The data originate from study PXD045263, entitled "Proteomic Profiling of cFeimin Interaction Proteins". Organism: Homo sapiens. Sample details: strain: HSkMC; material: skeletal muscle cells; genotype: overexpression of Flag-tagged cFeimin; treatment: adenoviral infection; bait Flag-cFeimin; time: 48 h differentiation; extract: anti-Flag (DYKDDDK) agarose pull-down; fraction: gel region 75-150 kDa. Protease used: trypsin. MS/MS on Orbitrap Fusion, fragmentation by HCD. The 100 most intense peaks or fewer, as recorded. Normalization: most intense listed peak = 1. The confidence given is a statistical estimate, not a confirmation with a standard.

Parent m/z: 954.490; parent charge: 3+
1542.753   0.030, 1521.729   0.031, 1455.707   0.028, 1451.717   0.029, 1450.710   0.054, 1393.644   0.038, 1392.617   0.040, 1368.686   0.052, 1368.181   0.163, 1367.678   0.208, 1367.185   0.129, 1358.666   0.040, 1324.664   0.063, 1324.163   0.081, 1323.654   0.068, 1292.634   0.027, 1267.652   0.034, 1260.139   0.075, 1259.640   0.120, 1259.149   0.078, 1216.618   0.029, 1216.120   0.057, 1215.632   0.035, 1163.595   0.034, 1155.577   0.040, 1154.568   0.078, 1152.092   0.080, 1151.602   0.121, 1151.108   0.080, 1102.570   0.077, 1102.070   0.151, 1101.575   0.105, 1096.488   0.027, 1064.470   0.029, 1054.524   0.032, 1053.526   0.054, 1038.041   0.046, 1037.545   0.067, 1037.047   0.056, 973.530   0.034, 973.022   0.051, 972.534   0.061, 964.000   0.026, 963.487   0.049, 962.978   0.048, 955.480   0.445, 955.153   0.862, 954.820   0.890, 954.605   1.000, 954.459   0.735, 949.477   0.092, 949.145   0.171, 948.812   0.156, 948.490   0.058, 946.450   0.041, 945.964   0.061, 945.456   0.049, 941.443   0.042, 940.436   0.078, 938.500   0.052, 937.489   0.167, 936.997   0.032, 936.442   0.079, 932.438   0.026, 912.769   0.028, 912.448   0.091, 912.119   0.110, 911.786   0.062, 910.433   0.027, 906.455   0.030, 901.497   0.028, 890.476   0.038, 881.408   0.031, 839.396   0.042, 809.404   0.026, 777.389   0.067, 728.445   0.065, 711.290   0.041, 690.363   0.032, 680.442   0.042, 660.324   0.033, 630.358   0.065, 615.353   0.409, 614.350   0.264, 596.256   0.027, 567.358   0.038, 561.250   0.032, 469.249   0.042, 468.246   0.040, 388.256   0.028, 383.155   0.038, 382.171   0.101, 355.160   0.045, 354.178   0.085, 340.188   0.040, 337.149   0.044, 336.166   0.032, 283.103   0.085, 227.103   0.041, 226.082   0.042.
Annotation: 469.25 [y7++], 561.25 [b5+], 660.32 [b6+], 901.50 [y15++], 911.79 [y24+++], 912.12 [y24+++ M+1], 912.45 [y24+++ M+2], 937.00 [y16++], 937.49 [y7+], 938.50 [y7+ M+1], 948.49 [precursor-H2O+++], 948.81 [precursor-NH3+++], 949.15 [precursor-NH3+++ M+1], 949.48 [precursor-NH3+++ M+2], 962.98 [b18++], 963.49 [b18++ M+1], 972.53 [y17++], 1037.05 [y18++], 1037.55 [y18++ M+1], 1038.04 [y18++ M+2], 1101.58 [y19++], 1102.07 [y19++ M+1], 1102.57 [y19++ M+2], 1151.11 [y20++], 1151.60 [y20++ M+1], 1215.63 [y21++], 1259.15 [y22++], 1259.64 [y22++ M+1], 1260.14 [y22++ M+2], 1323.65 [y23++], 1324.16 [y23++ M+1], 1324.66 [y23++ M+2], 1358.67 [y24-NH3++], 1367.19 [y24++], 1367.68 [y24++ M+1], 1368.18 [y24++ M+2], 1368.69 [y24++ M+3]
Putative peptide: KSESEVEEAAAIIAQRPDNPREFFK
Probability: 99%
Modified residues: none
Matched intensity: 30%
Bond coverage: 11 of 24
Source protein: Drebrin (DBN1, Q16643)
Protein positions: 271-295
Neutral mass: 2860.448 Da